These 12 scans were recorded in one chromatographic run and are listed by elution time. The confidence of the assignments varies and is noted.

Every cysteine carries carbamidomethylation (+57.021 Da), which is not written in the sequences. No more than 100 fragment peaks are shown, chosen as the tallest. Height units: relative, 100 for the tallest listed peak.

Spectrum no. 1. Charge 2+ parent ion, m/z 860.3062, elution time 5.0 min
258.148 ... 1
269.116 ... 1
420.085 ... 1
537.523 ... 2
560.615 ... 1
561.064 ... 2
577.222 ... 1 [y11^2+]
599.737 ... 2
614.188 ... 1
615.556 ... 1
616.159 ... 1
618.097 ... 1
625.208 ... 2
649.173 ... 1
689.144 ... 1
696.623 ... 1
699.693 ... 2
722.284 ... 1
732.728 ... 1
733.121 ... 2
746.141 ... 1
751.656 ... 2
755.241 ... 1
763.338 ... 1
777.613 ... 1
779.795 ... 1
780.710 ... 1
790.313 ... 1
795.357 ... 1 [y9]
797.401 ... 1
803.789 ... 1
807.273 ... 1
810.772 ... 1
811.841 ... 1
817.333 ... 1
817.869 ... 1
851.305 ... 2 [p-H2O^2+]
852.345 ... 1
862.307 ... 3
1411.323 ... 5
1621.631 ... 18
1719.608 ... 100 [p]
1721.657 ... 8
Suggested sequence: GGS(ph)REY(ph)DTGGGSSSSR, tentative

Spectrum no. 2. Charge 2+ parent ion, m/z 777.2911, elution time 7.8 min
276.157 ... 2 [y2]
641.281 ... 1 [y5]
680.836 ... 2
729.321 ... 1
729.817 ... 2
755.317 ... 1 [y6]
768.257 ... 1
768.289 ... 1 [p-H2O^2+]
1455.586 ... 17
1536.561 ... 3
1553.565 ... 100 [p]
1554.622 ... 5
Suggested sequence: GSEKS(ph)DDNSYDEK, tentative; alternatively GS(ph)EKSDDNSYDEK, doubtful
Positional isomers that this scan does not fully resolve.

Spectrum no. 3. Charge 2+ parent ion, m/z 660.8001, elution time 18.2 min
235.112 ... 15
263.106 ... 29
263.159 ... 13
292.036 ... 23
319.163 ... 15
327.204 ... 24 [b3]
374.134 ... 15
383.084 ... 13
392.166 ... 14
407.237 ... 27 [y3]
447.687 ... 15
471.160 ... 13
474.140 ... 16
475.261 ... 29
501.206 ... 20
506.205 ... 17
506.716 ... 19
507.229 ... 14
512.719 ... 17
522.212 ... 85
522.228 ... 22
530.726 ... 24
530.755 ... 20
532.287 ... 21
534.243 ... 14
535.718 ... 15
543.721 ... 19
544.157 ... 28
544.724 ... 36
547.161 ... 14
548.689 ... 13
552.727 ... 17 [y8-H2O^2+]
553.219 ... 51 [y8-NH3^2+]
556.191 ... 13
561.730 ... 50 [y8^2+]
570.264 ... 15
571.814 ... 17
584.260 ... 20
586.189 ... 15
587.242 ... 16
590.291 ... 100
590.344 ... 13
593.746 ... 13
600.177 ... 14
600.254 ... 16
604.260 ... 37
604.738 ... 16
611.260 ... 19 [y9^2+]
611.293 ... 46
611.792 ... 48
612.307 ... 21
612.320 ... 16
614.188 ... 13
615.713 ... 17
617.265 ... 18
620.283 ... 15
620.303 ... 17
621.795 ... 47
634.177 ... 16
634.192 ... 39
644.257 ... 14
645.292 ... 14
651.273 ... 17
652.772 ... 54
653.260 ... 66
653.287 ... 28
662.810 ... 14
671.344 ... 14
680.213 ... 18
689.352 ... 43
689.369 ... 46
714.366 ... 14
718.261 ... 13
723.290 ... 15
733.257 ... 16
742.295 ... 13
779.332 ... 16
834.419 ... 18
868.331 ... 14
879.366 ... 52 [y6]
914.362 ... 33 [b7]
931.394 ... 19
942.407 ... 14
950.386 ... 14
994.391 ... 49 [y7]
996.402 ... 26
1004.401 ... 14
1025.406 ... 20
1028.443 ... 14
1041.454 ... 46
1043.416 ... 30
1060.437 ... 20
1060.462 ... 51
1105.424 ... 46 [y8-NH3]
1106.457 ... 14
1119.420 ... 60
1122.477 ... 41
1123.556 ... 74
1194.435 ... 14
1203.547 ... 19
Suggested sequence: VVQDTY(ph)QIM(ox)K, fairly confident
Modifications: phosphorylation on Y6 and oxidation on M9 | Theoretical neutral mass: 1319.5833 Da

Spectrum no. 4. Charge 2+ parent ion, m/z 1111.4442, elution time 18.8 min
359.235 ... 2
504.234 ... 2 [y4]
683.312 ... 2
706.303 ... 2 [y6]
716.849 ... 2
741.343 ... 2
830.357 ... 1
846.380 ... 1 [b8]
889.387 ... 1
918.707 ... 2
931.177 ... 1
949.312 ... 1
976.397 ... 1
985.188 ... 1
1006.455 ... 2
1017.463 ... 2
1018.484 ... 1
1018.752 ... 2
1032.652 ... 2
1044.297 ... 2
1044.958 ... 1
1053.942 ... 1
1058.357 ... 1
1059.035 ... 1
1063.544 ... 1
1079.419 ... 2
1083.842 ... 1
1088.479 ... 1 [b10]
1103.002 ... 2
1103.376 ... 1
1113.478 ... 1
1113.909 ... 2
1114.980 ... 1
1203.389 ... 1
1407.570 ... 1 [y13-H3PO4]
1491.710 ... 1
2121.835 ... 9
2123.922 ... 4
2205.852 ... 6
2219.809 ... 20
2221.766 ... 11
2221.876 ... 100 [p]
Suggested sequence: SSLVNESENQSS(ph)SSDSEAER, doubtful; alternatively SSLVNESENQSSSS(ph)DSEAER, doubtful; alternatively SSLVNESENQS(ph)SSSDSEAER, doubtful; alternatively SSLVNESENQSSS(ph)SDSEAER, doubtful
Positional isomers that this scan does not fully resolve.

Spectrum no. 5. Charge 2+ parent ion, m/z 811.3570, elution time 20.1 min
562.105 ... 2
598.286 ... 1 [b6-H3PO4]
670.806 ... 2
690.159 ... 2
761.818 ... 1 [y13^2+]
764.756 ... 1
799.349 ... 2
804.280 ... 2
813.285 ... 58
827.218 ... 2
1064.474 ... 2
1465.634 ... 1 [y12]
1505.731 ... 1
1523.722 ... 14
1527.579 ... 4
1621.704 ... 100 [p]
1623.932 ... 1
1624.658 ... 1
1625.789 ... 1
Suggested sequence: VGKEDS(ph)SSTEFVEK, doubtful; alternatively VGKEDSSS(ph)TEFVEK, doubtful; alternatively VGKEDSS(ph)STEFVEK, doubtful; alternatively VGKEDSSST(ph)EFVEK, doubtful
Positional isomers that this scan does not fully resolve.

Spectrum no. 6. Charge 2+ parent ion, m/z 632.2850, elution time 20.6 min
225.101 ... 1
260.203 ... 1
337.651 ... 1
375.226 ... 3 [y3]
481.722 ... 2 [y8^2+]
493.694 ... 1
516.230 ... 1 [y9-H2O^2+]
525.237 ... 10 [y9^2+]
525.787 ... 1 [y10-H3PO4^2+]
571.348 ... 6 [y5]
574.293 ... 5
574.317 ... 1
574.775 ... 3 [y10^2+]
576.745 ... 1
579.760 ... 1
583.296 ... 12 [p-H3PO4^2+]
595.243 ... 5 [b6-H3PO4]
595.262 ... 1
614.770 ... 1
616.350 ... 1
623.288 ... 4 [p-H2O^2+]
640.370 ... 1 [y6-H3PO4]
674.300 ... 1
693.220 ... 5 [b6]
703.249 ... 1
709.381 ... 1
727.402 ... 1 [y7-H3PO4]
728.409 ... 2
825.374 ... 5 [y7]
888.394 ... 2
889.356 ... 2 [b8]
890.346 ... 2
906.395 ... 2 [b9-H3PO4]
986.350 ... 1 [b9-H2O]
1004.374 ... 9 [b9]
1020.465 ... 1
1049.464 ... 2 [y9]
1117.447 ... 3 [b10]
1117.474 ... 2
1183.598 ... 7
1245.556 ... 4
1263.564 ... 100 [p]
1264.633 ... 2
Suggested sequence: DVSHSS(ph)PVDLK, leaning; alternatively DVSHS(ph)SPVDLK, doubtful
Positional isomers that this scan does not fully resolve.

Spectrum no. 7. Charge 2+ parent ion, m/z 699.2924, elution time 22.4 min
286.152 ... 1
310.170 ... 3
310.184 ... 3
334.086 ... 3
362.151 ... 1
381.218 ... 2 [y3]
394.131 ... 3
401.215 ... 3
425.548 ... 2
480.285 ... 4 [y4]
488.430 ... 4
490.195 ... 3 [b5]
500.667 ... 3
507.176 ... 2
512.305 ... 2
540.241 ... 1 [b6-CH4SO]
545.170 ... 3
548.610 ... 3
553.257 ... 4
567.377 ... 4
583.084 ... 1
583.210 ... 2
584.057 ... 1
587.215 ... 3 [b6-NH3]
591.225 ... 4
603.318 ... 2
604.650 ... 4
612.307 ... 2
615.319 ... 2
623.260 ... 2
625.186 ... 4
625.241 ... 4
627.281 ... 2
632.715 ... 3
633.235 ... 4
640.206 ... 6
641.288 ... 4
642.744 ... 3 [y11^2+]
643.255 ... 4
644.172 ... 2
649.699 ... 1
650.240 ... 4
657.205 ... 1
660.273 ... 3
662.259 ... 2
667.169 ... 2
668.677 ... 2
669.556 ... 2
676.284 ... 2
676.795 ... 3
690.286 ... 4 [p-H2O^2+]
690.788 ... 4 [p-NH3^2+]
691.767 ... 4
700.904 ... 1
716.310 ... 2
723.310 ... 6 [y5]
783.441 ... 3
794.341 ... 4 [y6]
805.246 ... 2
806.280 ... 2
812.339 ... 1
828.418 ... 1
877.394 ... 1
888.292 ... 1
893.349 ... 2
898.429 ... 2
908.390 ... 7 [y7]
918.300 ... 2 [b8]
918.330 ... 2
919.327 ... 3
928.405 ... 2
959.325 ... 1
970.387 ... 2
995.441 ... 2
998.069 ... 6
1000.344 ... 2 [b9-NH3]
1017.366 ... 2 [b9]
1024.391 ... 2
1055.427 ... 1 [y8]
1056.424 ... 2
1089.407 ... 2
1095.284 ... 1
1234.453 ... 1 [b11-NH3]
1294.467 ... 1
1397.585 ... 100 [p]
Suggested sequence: IGDGM(ox)NAY(ph)VAYK, confident
Modifications: oxidation on M5 and phosphorylation on Y8 | Theoretical neutral mass: 1396.5734 Da

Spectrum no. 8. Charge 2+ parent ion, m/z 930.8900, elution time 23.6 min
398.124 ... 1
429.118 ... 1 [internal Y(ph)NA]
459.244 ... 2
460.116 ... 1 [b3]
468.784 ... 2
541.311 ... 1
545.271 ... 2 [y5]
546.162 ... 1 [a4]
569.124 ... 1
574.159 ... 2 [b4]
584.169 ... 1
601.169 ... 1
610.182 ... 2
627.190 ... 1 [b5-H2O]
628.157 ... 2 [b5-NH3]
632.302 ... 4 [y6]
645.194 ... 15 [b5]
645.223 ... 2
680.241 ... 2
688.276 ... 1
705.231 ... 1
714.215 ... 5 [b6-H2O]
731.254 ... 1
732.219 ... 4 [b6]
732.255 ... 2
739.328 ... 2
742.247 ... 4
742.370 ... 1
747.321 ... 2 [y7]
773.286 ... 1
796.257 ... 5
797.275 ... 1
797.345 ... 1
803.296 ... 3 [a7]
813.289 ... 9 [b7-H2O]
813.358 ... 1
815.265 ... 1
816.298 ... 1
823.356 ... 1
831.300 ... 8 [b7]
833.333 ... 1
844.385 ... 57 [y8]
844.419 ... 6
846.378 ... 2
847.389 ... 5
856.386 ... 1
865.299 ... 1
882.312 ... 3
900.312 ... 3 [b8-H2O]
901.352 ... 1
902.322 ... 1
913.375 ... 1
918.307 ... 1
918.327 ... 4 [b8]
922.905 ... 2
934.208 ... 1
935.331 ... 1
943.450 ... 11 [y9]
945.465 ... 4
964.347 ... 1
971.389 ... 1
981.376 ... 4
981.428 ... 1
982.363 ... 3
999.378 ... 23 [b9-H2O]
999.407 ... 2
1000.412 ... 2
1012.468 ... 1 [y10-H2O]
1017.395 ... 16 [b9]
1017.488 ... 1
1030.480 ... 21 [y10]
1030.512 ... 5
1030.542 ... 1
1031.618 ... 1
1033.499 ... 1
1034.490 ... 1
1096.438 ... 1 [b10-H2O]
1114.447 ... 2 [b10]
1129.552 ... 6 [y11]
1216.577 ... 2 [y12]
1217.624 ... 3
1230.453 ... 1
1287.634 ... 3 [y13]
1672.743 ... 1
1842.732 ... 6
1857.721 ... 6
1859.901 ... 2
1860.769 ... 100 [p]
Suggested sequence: TDY(ph)NASVSVPDSSGPER, confident
Modifications: phosphorylation on Y3 | Theoretical neutral mass: 1859.7575 Da

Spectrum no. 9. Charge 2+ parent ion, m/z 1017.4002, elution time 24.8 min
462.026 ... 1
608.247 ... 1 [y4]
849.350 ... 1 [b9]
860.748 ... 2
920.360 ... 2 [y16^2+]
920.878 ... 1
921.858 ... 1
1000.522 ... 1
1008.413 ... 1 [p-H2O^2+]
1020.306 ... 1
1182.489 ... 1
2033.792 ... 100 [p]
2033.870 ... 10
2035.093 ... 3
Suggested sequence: GHPAGGEENMTETDAFY(ph)K, tentative

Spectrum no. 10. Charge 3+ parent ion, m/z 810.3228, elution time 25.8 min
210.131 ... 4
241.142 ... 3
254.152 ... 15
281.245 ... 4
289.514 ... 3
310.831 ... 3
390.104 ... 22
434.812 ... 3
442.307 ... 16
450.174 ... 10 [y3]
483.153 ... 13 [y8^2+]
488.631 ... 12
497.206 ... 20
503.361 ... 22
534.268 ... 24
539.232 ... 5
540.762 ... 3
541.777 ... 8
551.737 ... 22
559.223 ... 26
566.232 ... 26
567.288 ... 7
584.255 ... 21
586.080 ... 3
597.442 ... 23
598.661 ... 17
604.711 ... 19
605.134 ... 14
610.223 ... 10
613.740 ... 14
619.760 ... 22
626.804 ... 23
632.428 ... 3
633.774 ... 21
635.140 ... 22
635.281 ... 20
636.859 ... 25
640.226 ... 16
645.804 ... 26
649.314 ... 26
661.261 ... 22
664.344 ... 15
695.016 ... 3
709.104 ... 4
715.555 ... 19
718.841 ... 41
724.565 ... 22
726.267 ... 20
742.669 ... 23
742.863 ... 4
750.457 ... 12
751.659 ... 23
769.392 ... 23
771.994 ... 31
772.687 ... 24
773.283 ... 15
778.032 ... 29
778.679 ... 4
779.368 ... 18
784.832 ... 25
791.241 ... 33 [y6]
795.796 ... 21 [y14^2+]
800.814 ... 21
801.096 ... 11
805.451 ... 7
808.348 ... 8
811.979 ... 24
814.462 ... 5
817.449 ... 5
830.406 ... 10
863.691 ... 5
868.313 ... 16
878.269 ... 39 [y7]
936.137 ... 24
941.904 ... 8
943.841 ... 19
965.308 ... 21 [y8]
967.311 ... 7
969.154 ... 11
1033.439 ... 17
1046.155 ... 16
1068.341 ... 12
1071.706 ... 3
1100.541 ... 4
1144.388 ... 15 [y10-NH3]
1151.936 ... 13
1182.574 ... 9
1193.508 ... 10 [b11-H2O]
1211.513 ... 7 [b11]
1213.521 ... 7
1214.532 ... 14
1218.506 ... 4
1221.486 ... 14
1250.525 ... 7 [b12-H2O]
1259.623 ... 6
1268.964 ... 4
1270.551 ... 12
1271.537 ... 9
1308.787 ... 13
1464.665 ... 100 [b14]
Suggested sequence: DLLHSEGSENEGPVSSSSS(ph)DCR, tentative; alternatively DLLHSEGSENEGPVSSSS(ph)SDCR, doubtful; alternatively DLLHSEGSENEGPVSSS(ph)SSDCR, doubtful
Positional isomers that this scan does not fully resolve.

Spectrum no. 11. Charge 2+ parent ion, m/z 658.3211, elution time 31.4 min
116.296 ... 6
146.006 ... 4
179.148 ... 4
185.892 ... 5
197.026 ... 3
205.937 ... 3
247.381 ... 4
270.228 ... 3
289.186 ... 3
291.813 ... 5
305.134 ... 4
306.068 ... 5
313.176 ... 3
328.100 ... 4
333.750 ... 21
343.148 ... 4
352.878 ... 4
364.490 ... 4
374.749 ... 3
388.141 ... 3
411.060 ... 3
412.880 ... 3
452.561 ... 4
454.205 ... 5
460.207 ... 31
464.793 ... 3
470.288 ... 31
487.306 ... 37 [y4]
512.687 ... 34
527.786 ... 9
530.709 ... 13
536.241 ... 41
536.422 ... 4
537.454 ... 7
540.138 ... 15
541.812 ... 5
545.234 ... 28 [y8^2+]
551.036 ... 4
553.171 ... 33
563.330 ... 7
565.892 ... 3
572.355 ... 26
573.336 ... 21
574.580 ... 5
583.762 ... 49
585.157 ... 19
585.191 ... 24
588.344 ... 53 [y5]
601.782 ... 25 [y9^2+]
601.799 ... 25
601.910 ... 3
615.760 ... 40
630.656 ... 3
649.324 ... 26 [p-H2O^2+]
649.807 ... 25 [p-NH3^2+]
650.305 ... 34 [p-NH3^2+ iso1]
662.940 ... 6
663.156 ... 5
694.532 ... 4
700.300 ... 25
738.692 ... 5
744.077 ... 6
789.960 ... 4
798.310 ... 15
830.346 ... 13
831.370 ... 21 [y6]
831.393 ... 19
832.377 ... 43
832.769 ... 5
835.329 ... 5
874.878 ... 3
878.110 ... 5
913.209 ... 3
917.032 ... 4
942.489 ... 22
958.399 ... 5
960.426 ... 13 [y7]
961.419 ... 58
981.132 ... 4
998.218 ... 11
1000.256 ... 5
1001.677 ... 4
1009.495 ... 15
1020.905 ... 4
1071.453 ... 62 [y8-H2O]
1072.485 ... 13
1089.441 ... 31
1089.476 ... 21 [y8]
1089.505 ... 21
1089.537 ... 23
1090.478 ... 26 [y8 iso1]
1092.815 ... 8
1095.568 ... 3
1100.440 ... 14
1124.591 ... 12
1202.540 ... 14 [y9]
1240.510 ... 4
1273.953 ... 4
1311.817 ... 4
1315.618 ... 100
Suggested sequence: LLEEY(ph)TQLAR, confident
Modifications: phosphorylation on Y5 | Theoretical neutral mass: 1314.6221 Da

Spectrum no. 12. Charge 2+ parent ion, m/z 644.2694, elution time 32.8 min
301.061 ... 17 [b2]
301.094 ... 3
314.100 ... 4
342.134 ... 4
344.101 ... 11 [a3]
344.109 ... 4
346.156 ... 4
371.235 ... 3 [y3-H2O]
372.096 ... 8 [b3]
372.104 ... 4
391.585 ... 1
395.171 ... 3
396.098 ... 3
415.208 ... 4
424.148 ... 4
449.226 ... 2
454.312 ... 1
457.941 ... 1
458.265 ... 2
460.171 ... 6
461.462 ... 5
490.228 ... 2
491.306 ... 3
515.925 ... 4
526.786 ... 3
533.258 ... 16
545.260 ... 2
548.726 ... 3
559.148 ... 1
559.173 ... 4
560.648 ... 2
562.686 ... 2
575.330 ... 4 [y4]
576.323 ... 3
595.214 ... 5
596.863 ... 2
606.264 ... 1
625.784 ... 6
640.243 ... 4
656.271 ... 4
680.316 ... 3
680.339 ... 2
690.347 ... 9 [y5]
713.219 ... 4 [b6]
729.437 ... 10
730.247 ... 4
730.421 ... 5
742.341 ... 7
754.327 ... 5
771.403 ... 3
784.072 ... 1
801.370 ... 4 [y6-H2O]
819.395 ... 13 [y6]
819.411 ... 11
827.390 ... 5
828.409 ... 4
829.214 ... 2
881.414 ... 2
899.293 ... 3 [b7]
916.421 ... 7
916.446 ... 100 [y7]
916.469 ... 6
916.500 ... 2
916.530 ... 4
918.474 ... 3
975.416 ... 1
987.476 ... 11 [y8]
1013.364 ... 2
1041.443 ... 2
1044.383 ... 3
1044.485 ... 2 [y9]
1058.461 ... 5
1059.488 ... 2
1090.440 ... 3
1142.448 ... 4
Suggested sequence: Y(ph)GAPEDWELK, confident
Modifications: phosphorylation on Y1 | Theoretical neutral mass: 1286.5220 Da

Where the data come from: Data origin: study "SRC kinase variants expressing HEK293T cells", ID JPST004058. The sample comes from Homo sapiens. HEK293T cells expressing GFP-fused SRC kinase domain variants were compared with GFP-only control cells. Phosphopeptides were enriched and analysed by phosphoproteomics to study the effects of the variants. Recorded for this sample: strain: HEK293T; material: cell lysate; extract: TiO2 phosphopeptide enrichment. Digestion: trypsin.